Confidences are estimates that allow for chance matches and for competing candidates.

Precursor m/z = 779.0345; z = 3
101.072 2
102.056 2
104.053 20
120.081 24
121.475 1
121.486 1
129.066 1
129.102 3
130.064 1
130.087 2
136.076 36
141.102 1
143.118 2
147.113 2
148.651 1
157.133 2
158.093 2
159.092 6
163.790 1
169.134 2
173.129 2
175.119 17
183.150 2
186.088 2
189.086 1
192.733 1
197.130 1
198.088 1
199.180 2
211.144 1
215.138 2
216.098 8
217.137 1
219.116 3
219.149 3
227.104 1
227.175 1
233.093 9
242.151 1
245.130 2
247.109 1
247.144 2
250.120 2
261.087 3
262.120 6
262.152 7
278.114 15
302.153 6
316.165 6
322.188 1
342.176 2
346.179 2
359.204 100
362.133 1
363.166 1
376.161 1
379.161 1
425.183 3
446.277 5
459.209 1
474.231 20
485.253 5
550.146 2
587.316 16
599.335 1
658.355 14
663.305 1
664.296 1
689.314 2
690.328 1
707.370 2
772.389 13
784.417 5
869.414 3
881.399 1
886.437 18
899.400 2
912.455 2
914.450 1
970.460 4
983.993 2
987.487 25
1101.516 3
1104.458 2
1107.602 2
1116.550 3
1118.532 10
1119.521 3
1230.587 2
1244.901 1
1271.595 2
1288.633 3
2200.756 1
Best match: YNFNTYLMGLMTNNALDPSR
Probability correct: 99%
Monoisotopic mass: 2334.0773 Da | Share of listed intensity explained: 76% | Bonds covered: 13 of 19 | Organism: Trypanosoma brucei | Neutral mass: 2334.082 Da
Peak assignments:
ion	m/z
immonium M	104.05
immonium F	120.08
immonium Y	136.08
y1-NH3	158.09
y1	175.12
int NA	186.09
int NT-H2O	198.09
int NT	216.10
int LM-CO	217.14
int LM	245.13
a2	250.12
b2-NH3	261.09
int NF	262.12
y2	262.15
b2	278.11
int LMG	302.15
y3-NH3	342.18
int LMT	346.18
y3	359.20
int FNT	363.17
int NFN	376.16
int NTY	379.16
b3	425.18
y4	474.23
y5	587.32
y6	658.36
y7	772.39
y8-NH3	869.41
y8	886.44
b7-NH3	899.40
y9-NH3	970.46
y9	987.49
y10	1118.53
y12	1288.63

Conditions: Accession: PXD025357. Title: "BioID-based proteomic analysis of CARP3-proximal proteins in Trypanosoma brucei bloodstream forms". Sample origin: Trypanosoma brucei. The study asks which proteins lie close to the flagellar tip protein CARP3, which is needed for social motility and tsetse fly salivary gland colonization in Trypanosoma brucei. Experimental condition: material: cells; time: bloodstream form. Digestion of the proteins employed trypsin. Run on Q Exactive. Processing: isotope clusters collapsed and converted to charge 1; other peaks left as measured.